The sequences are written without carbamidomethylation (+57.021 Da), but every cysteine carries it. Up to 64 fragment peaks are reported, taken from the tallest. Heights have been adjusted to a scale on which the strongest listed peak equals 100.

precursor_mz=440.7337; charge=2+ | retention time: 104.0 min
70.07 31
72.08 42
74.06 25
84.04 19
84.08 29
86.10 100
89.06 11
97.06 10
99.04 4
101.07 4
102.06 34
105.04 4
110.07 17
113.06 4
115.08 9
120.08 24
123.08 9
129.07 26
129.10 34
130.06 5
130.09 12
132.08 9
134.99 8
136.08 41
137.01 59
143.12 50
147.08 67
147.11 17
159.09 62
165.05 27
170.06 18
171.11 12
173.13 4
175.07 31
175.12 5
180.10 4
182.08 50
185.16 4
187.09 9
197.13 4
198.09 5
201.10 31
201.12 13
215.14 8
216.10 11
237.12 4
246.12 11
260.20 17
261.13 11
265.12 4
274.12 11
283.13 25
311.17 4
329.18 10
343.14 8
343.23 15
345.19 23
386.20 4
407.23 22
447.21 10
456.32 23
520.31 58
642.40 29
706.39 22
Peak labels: 147.11 (y1 +K); 260.20 (y2 +L); 407.23 (y3 +M[Oxidation]); 520.31 (y4 +L); 706.39 (y5 +W); 175.07 (b2 +SS); 129.10 (y1-H2O); 130.09 (y1-NH3); 343.23 (y3-CH4SO); 456.32 (y4-CH4SO); 642.40 (y5-CH4SO); 345.19 (y5-NH3 2+); 343.14 (b3-H2O); 147.08 (a2); 447.21 (internal WLM[Oxidation]); 84.08 (K-NH3 immonium); 86.10 (L/I immonium); 159.09 (W immonium)
Shortlist:
- SSWLM[Oxidation]LK (99%)
Chemical formula: C40H65N9O11S; Theoretical neutral mass: 879.4524 Da; Explained intensity: 44%; Bond coverage: 5 of 6; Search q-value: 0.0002; Precursor neutral mass: 879.453 Da

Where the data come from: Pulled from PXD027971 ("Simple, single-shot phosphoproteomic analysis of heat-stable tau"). Species in the dataset: Macaca mulatta and Rattus norvegicus. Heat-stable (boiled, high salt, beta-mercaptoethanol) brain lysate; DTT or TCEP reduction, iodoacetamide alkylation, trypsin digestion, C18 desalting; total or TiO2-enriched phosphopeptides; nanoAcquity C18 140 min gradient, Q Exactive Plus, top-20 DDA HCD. Sample conditions: material: dorsolateral prefrontal cortex; time: 15.5 years of age; age group: young; extract: heat-stable fraction, total lysate (unenriched). The digestion used trypsin.